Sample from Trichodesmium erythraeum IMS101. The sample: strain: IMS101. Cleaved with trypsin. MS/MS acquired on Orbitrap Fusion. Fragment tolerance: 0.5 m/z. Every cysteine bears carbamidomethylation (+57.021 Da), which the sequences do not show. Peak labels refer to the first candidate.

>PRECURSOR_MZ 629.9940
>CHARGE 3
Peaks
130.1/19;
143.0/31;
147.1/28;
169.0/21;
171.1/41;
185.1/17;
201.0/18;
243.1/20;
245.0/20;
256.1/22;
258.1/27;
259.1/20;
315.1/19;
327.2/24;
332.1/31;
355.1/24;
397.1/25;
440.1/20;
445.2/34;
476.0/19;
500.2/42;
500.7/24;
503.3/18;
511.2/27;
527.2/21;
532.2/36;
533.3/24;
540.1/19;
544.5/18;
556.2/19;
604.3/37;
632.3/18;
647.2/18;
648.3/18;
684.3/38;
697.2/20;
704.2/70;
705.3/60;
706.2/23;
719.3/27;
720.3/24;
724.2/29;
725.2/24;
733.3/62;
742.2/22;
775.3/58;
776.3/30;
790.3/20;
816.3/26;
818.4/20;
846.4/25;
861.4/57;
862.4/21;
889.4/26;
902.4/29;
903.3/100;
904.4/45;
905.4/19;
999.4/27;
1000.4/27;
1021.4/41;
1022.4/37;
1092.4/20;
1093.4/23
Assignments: no assignments
First choice: no reliable match